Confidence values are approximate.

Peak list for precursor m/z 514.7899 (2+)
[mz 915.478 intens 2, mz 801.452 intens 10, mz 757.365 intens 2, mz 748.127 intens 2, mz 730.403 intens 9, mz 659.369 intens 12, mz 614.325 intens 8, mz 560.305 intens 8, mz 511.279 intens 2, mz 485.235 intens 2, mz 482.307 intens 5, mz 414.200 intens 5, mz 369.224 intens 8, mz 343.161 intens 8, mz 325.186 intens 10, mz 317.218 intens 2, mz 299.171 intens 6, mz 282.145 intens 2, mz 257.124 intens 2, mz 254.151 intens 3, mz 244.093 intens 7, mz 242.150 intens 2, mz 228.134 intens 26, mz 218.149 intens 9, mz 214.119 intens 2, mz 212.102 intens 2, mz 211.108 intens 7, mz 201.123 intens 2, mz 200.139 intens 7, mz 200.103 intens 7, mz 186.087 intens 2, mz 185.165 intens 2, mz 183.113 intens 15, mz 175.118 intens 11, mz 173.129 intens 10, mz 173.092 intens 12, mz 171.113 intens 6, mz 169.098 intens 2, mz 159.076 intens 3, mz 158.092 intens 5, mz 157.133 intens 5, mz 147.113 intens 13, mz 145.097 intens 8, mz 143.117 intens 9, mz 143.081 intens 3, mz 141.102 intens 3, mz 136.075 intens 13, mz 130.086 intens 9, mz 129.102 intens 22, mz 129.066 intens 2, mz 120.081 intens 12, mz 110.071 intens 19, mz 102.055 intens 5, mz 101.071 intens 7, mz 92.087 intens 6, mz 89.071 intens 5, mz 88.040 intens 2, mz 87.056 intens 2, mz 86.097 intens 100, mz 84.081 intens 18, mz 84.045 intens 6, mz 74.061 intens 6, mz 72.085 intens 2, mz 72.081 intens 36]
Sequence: LNAAVNEVAK - firm, 99%
Mods: none
Share of listed intensity explained: 65%
Cleavages seen: 8 of 9
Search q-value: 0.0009
Measured neutral mass: 1027.565 Da
Ion assignments:
72.081 → V immonium
84.045 → E-H2O immonium
84.081 → K-NH3 immonium
86.097 → L/I immonium
87.056 → N immonium
102.055 → E immonium
129.102 → y(1)-H2O
130.086 → y(1)-NH3
143.081 → internal AA
143.117 → internal AV-CO
147.113 → y(1)
158.092 → internal NA-CO
171.113 → internal AV
186.087 → internal NA
200.139 → a(2)
201.123 → y(2)-NH3
211.108 → b(2)-NH3
214.119 → internal VN
218.149 → y(2)
228.134 → b(2)
242.150 → internal AAV
244.093 → internal NE
257.124 → internal NAA
282.145 → b(3)-NH3
299.171 → b(3)
317.218 → y(3)
343.161 → internal VNE
414.200 → internal AVNE
560.305 → y(5)
659.369 → y(6)
730.403 → y(7)
801.452 → y(8)
915.478 → y(9)

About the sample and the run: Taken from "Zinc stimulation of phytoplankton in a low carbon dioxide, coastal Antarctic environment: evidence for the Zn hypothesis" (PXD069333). The sample: organism: marine phytoplankton community (marine metagenome); material: seawater particulate biomass on GFF filter; setting: coastal Antarctic surface ocean, shipboard incubation; treatment: iron + zinc. Proteolysis was carried out with trypsin. The data come from Orbitrap Fusion.